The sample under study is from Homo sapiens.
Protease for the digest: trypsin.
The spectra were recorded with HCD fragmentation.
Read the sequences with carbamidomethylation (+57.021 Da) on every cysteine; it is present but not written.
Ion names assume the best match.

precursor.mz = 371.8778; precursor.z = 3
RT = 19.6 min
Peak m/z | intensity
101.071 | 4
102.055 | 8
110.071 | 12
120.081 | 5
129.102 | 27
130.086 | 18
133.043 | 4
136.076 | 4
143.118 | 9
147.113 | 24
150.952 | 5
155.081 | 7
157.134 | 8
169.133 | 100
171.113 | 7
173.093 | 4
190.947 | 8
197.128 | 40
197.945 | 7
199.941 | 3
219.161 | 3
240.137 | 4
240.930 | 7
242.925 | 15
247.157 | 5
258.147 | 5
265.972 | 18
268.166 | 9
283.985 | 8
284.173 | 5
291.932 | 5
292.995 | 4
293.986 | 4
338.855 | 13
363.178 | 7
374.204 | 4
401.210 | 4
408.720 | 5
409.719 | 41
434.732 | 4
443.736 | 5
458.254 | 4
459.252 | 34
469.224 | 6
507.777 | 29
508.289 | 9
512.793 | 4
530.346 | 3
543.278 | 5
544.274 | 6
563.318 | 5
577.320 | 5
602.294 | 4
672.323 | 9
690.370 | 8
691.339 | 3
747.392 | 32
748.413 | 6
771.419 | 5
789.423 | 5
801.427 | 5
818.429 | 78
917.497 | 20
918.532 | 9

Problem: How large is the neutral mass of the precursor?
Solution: 1112.612 Da, calculated as (m/z − 1.00728) × 3.

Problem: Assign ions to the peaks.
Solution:
147.113 → y1 +K
530.346 → y4 +RVQ
690.370 → y5 +C
747.392 → y6 +G
374.204 → y6^2+
818.429 → y7 +A
409.719 → y7^2+
917.497 → y8 +V
459.252 → y8^2+
507.777 → y9^2+ +P
338.855 → y9^3+
197.128 → b2 +VP
129.102 → y1-H2O
130.086 → y1-NH3
258.147 → y2-NH3
401.210 → y7-NH3^2+
169.133 → a2
143.118 → int VA-CO
171.113 → int VA
268.166 → int PVA
101.071 → Q immonium
133.043 → C(cam) immonium

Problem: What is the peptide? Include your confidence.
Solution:
1. VPVAGCRVQK (confidence 99%)